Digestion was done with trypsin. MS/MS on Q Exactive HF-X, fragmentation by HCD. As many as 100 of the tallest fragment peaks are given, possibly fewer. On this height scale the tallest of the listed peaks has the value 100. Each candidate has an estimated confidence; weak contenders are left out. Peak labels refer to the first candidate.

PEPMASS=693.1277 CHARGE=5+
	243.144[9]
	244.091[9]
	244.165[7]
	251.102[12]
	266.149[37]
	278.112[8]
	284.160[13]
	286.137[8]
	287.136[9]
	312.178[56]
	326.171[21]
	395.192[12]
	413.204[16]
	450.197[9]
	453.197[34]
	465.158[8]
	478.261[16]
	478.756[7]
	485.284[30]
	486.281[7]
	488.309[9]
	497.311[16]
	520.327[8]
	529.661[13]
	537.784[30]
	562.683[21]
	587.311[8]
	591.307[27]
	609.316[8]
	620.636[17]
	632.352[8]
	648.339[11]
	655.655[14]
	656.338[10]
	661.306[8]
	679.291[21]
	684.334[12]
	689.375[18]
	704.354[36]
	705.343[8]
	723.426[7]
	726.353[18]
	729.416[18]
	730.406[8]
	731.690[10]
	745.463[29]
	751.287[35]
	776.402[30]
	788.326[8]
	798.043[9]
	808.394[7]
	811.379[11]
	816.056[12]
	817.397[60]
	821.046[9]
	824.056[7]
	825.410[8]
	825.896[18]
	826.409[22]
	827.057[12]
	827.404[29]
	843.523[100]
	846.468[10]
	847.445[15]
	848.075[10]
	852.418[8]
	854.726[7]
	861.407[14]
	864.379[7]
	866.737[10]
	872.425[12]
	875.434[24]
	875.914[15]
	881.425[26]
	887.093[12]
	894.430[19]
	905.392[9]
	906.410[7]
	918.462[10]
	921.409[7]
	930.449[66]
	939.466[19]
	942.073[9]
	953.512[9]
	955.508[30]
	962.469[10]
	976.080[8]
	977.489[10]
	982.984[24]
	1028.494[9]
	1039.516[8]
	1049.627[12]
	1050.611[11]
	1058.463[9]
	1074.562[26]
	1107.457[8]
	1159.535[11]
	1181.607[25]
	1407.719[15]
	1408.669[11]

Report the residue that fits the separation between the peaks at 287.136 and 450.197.
The separation is 163.061, consistent with tyrosine (Y) at residue mass 163.063.

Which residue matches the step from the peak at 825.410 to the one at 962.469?
The difference is 137.059, which corresponds to histidine (H), residue mass 137.059.

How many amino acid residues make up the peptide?
Peptide length = 33 residues.

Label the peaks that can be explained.
y2: 312.178
y6: 726.353
y7: 825.410
y8: 962.469
y13+++: 478.261
y15++: 825.896
y16++: 875.434
y17++: 939.466
y18++: 982.984
y18+++: 655.655
y19++: 1039.516
y22+++: 824.056
y24+++: 866.737
b4: 287.136
b5: 450.197
b8: 751.287
b9: 864.379
b10: 921.409
b12: 1107.457
y7-NH3: 808.394
y15-NH3++: 817.397
y17-H2O++: 930.449
GAD internal: 244.091
DLG internal: 286.137
YGED internal: 465.158

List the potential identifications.
TGGAYGEDLGADYNLSQVCDGKVSVHVIEGDHR
How sure: 99%

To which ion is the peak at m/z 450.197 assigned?
It is b5 at m/z 450.197: the first 5 residues (TGGAY), charge 1+.

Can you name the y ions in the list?
y2, y6, y7, y8, y13, y15, y16, y17, y18, y19, y22 and y24.

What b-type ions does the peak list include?
b4, b5, b8, b9, b10 and b12.